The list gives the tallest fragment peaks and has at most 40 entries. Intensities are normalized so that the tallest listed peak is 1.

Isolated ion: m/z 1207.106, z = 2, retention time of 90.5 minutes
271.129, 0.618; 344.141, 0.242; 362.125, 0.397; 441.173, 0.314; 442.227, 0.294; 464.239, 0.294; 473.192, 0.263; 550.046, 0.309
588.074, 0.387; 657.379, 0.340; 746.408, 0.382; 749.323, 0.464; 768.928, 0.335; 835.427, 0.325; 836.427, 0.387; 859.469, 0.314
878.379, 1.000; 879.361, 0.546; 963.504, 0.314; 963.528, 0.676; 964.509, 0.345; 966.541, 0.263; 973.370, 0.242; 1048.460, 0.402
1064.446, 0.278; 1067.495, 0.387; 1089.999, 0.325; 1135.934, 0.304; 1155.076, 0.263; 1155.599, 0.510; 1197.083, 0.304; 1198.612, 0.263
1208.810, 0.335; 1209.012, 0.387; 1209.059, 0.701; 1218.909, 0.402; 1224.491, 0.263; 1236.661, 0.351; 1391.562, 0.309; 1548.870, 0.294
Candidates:
* [Acetyl]-ATELEYESVLC[Propionamide]VKPDVSVYR: very likely, 90%
Elemental formula: C107H169N25O36S; Calculated mass: 2412.1883 Da; Intensity explained: 22%; Bonds covered: 6 of 19; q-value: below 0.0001; Source protein: Adaptin ear-binding coat-associated protein 1 (NECAP1, Q8NC96); Species: Homo sapiens
Identified fragments:
  344.141 b3
  749.323 b6
  835.427 y7
  878.379 b7
  963.528 y8
  1198.612 precursor-NH3^2
  1236.661 y10

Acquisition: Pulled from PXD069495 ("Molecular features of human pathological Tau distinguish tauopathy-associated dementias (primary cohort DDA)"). The sample under study is from Homo sapiens. Recorded for this sample: material: cerebral cortex; clinical group: Alzheimer disease; extract: sarkosyl-insoluble fraction. Proteolysis: trypsin. Recorded on timsTOF Pro.